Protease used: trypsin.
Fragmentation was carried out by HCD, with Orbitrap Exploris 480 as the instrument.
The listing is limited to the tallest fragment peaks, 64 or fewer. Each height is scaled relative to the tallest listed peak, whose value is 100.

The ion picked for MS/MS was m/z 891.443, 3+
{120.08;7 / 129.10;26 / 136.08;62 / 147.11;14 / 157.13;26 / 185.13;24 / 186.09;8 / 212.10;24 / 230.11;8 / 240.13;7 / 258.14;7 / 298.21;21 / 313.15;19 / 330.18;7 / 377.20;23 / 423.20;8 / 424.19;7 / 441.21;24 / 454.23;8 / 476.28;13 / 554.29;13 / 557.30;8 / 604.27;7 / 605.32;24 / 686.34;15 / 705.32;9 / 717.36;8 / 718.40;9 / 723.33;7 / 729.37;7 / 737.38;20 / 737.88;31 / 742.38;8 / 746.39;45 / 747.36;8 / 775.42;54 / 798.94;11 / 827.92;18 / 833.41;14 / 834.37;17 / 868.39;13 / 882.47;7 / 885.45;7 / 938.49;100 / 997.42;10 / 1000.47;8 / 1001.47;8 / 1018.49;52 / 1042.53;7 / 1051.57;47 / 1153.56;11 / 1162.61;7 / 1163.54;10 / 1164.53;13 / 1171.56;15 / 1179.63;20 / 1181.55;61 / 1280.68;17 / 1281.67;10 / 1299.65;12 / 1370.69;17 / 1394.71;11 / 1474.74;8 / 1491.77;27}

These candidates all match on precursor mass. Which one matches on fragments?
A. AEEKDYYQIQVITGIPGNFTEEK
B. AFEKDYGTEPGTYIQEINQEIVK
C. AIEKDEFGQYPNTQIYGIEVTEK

Final answer: C, AIEKDEFGQYPNTQIYGIEVTEK.

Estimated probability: 99%
Ions assigned: 938.49 y8 | 136.08 imm. Y | 1181.55 b10 | 775.42 y7 | 1018.49 b9 | 1051.57 y9 | 746.39 y13++ | 737.88 y13-NH3++ | 1491.77 y13 | 129.10 y1-H2O | 157.13 a2 | 441.21 int PNTQ | 212.10 int PN | 605.32 y5 | 185.13 b2 | 377.20 y3 | 1179.63 y10 | 737.38 y13-H2O++ | 313.15 int PNT | 827.92 y14++ | 1280.68 y11 | 1171.56 y20-NH3++ | 686.34 b6 | 147.11 y1 | 833.41 b7 | 476.28 y4 | 554.29 int PNTQI | 1164.53 b10-NH3 | 1153.56 a10 | 1394.71 y12 | 1163.54 b10-H2O | 718.40 y6 | 747.36 b13++ | 557.30 b5 | 1001.47 b9-H2O M+1 | 1474.74 y13-NH3 | 186.09 int GQ | 230.11 int TQ | 1000.47 b9-H2O | 717.36 int PNTQIY | 1162.61 y10-NH3 | 120.08 imm. F | 258.14 y2-H2O